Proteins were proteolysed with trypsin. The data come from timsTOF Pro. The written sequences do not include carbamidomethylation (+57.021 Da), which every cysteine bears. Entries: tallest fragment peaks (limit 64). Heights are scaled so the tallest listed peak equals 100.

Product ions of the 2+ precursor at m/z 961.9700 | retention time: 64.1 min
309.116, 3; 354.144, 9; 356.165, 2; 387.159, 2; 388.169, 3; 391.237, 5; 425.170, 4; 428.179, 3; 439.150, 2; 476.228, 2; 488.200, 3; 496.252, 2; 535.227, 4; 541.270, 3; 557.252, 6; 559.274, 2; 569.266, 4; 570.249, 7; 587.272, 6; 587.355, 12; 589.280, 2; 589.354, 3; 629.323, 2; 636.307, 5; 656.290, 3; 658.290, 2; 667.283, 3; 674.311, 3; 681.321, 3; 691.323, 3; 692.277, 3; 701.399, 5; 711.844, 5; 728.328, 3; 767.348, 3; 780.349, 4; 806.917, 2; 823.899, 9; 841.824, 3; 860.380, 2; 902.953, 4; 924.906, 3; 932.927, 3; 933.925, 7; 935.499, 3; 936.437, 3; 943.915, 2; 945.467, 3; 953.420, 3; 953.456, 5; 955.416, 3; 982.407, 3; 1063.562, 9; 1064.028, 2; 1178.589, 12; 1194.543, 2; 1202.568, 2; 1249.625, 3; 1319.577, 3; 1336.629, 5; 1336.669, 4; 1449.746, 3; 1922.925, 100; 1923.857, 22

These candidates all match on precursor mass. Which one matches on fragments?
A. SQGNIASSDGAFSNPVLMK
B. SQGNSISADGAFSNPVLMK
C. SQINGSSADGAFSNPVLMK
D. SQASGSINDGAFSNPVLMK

Candidate B.

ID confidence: firm, 99%
Explained peaks: b4 387.159; y3 391.237; b6-H2O 569.266; b6-NH3 570.249; b6 587.272; y5 587.355; b7-H2O 656.290; b7 674.311; y6 701.399; b8-NH3 728.328; b9 860.380; y8 935.499; p-NH3++ 953.456; y10 1063.562; y11 1178.589; y12 1249.625; y13 1336.669; y14 1449.746; p 1922.925